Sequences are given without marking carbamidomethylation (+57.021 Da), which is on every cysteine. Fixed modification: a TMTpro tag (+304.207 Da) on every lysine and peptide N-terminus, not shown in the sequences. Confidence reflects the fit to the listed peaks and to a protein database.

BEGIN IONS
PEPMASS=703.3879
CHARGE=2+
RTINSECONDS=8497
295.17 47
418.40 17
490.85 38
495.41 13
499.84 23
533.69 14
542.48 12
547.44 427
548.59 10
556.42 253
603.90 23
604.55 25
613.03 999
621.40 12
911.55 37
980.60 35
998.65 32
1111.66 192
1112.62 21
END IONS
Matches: {"LWSGYSLLY": "fairly confident, 90%"}
Calculated monoisotopic mass: 1404.7614 Da; Precursor mass error: -0.1 ppm; Intensity explained: 18%; Cleavages seen: 5 of 8; Species: Mus musculus; Observed mass: 1404.761 Da; Termini: one end was not made by the enzyme; Stretches of unproven order: S3-Y5, L8-Y9
Fragment ions: 295.17 (y2) | 418.40 (b1) | 604.55 (b2) | 911.55 (b5) | 980.60 (b6-H2O) | 998.65 (b6) | 1111.66 (b7) | 1112.62 (b7 M+1)

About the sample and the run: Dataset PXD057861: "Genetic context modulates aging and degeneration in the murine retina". The sample was sourced from Mus musculus. Experimental condition: material: retina; mixed conditions: nine mouse strains at 4, 12 and 18 months, both sexes, plus pooled carrier channel. Enzyme used for proteolysis: trypsin. Peptides were fragmented with CID and the spectra were recorded on Orbitrap Eclipse. The fragment scans are low resolution (about ±0.5 m/z).